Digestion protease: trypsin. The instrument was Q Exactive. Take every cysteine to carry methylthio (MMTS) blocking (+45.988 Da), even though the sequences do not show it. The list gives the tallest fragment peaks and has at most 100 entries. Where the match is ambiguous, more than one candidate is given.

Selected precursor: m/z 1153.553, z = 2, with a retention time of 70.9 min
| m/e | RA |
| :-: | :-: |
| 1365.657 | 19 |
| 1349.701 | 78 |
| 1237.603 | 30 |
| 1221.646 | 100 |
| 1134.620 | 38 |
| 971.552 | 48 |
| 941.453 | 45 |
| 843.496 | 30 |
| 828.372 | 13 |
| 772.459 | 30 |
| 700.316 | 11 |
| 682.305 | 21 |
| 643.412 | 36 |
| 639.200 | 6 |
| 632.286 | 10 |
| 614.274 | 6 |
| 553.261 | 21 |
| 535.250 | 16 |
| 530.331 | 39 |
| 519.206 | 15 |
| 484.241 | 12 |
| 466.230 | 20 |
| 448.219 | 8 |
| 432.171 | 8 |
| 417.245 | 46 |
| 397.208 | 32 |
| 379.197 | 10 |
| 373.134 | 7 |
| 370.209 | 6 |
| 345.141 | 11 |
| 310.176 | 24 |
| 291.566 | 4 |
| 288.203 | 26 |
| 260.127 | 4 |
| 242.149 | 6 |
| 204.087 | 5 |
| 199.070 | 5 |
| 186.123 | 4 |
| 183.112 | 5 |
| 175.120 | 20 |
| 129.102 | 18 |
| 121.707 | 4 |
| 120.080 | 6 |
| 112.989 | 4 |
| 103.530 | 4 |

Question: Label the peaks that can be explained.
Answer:
| m/z | ion |
|---|---|
| 175.12 | y1 +R |
| 288.20 | y2 +L |
| 417.25 | y3 +E |
| 530.33 | y4 +I |
| 643.41 | y5 +I |
| 772.46 | y6 +E |
| 1237.60 | y10 |
| 1365.66 | y11 +Q |
| 310.18 | b3 +[-17.0265]-QVV |
| 397.21 | b4 +S |
| 484.24 | b5 +S |
| 700.32 | b7 +SE |
| 828.37 | b8 +Q |
| 941.45 | b9 +L |
| 379.20 | b4-H2O |
| 466.23 | b5-H2O |
| 553.26 | b6-H2O |
| 682.31 | b7-H2O |
| 183.11 | a2 |
| 242.15 | int QL |
| 345.14 | int SEQ |
| 370.21 | int QLQ |
| 432.17 | int SSEQ |

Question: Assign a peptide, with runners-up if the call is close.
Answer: [-17.0265]-QVVSSSEQLQSCQTEIIELR
Estimated confidence: 99%

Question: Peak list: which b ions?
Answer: b3, b4, b5, b7, b8 and b9.